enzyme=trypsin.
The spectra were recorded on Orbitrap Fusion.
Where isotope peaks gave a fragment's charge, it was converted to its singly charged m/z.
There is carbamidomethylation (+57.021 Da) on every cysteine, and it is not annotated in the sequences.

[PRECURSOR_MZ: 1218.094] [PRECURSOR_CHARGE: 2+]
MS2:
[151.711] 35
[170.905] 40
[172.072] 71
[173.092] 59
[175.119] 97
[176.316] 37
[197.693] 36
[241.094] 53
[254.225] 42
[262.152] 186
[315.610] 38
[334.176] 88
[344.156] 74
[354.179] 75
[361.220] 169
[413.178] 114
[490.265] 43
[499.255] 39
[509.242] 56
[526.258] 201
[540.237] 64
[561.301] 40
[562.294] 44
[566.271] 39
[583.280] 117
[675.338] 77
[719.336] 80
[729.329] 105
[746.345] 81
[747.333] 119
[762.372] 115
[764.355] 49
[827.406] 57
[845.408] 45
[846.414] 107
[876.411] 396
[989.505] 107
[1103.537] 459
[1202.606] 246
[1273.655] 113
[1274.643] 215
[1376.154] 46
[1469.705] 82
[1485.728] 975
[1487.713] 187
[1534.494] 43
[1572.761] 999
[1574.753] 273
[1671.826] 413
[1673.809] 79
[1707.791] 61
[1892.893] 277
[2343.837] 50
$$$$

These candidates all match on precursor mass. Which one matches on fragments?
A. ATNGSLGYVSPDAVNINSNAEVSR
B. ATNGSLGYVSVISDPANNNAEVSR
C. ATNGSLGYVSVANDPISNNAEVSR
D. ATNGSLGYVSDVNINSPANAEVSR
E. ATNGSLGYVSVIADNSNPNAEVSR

A. Matches among the b and y ions: 19 for A, 12 for B, 14 for C, 12 for D and 12 for E.

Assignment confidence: 0.99
Peaks accounted for: 175.119 -> y1, 262.152 -> y2, 361.220 -> y3, 490.265 -> y4, 561.301 -> y5, 675.338 -> y6, 762.372 -> y7, 876.411 -> y8, 989.505 -> y9, 1103.537 -> y10, 1202.606 -> y11, 1273.655 -> y12, 1485.728 -> y14, 1572.761 -> y15, 1671.826 -> y16, 173.092 -> b2, 344.156 -> b4, 764.355 -> b8, 1673.809 -> b17, 827.406 -> y16-18^2, 413.178 -> b5-18, 526.258 -> b6-18, 583.280 -> b7-18, 746.345 -> b8-18, 747.333 -> b8-17, 845.408 -> b9-18, 846.414 -> b9-17, 172.072 -> NG internal, 334.176 -> LGY internal